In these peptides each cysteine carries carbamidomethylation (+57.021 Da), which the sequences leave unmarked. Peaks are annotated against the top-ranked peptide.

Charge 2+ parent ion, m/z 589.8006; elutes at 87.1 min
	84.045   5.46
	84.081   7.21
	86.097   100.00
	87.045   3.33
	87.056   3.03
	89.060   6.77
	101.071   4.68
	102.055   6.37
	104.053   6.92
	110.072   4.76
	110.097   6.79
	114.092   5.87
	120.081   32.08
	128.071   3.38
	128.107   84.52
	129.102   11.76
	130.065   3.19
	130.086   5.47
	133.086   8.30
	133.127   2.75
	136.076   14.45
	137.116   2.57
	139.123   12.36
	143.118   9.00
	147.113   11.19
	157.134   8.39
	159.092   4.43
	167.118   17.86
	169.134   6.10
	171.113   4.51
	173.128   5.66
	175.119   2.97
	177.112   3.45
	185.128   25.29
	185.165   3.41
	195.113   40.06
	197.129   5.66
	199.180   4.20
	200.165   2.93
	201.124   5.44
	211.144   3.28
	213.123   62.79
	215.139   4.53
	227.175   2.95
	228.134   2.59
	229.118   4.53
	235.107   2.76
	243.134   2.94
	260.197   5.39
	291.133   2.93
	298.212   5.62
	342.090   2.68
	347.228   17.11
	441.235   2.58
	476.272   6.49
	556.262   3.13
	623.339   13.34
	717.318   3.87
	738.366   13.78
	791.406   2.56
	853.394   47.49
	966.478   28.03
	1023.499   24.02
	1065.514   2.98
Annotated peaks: 147.113 [y1]; 260.197 [y2]; 347.228 [y3]; 476.272 [y4]; 623.339 [y5]; 738.366 [y6]; 853.394 [y7]; 966.478 [y8]; 1023.499 [y9]; 213.123 [b2]; 441.235 [b4]; 556.262 [b5]; 129.102 [y1-H2O]; 130.086 [y1-NH3]; 195.113 [b2-H2O]; 128.107 [a1]; 185.128 [a2]; 298.212 [a3]; 143.118 [internal GL-CO]; 171.113 [internal GL]; 173.128 [internal SL-CO]; 201.124 [internal SL]; 229.118 [internal LD]; 84.045 [E-H2O immonium]; 84.081 [K-NH3 immonium]; 86.097 [L/I immonium]; 102.055 [E immonium]; 120.081 [F immonium]
First choice: (ac)-LGLDDFESLK
Estimated confidence: almost certain
Modified residues: acetylation on the N-terminus
Bonds covered: 9 of 9
From protein: Serine/threonine-protein kinase 38-like (STK38L, Q9Y2H1)
Position in protein: 85-94
Measured neutral mass: 1177.587 Da

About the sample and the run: The sample is from Homo sapiens. The sample: strain: A549; material: cells; treatment: TNF-alpha; extract: FLAG-TNF receptor complex pull-down, in-gel digestion; method: SILAC labelling; fraction: 6. For digestion, trypsin was used. The peptide ions were fragmented by HCD.